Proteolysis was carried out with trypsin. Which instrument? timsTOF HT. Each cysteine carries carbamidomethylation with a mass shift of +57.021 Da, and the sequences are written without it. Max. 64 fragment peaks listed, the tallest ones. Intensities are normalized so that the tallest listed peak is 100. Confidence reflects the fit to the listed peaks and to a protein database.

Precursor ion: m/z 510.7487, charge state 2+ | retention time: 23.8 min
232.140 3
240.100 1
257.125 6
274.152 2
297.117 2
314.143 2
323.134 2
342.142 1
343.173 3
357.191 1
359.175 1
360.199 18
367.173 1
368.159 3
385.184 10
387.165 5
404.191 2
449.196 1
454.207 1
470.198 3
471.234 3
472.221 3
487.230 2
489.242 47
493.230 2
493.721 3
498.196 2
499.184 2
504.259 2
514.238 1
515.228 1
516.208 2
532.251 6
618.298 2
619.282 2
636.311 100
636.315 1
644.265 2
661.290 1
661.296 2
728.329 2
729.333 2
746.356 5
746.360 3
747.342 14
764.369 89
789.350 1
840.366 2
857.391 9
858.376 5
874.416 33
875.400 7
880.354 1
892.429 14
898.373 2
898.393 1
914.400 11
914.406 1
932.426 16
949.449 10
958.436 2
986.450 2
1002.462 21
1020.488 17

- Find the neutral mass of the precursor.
  1019.483 Da = 2 × (m/z − 1.00728).

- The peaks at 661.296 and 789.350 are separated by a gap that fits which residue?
  For a gap of 128.054, the match is glutamine (Q), with residue mass 128.059.

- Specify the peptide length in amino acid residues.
  It contains 9 residues.

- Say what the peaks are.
  232.14 → y2+ +GR
360.20 → y3+ +Q
489.24 → y4+ +E
636.31 → y5+ +F
764.37 → y6+ +Q
892.43 → y7+ +Q
949.45 → y8+ +G
257.13 → b3+ +AGQ
385.18 → b4+ +Q
532.25 → b5+ +F
661.30 → b6+ +E
789.35 → b7+ +Q
343.17 → y3-NH3+
471.23 → y4-H2O+
472.22 → y4-NH3+
618.30 → y5-H2O+
619.28 → y5-NH3+
746.36 → y6-H2O+
747.34 → y6-NH3+
874.42 → y7-H2O+
875.40 → y7-NH3+
932.43 → y8-NH3+
240.10 → b3-NH3+
367.17 → b4-H2O+
368.16 → b4-NH3+
514.24 → b5-H2O+
515.23 → b5-NH3+
644.27 → b6-NH3+
357.19 → a4+
504.26 → a5+
1020.49 → p+
314.14 → int(GQQ)
404.19 → int(QQF)

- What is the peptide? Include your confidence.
    AGQQFEQGR (confidence 99%)

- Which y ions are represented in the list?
  y2, y3, y4, y5, y6, y7 and y8.